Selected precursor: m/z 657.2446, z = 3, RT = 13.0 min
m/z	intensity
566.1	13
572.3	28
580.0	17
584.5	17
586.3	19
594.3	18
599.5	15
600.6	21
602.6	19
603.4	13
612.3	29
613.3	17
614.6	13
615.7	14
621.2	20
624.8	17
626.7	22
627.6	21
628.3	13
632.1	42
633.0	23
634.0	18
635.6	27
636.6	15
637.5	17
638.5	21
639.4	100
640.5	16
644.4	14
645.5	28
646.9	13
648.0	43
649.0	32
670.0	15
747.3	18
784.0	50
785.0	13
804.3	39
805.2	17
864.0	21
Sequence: WKC[+57.0215]DGEDDC[+57.0215]GDGSDEPK
Confidence: fairly confident, 90%
Modified residues: carbamidomethylation on C3 and carbamidomethylation on C9; Monoisotopic mass: 1968.7102 Da; Share of listed intensity explained: 20%; Neutral mass: 1968.712 Da; Residues the ladder does not order: W1-C9, G12-E15, P16-K17
Assigned peaks:
566.1	13	?
572.3	28	?
580.0	17	?
584.5	17	?
586.3	19	?
594.3	18	?
599.5	15	?
600.6	21	?
602.6	19	?
603.4	13	?
612.3	29	b10++
613.3	17	?
614.6	13	?
615.7	14	?
621.2	20	?
624.8	17	?
626.7	22	?
627.6	21	?
628.3	13	?
632.1	42	y6
633.0	23	y6 M+1
634.0	18	?
635.6	27	?
636.6	15	?
637.5	17	?
638.5	21	?
639.4	100	?
640.5	16	?
644.4	14	?
645.5	28	?
646.9	13	?
648.0	43	?
649.0	32	?
670.0	15	?
747.3	18	y7
784.0	50	?
785.0	13	?
804.3	39	y8
805.2	17	y8 M+1
864.0	21	b15++

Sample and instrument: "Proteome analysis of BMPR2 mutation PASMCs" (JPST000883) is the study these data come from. Biological source: Mus musculus. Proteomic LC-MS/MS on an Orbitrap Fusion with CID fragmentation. Conditions of this sample: material: pulmonary artery smooth muscle cells; genotype: BMPR2 mutant, PERK conditional knockout; treatment: hypoxia. Digestion was done with trypsin. The instrument in this experiment was Orbitrap Fusion ETD. Fragment masses are of low resolution, good to about 0.5 m/z.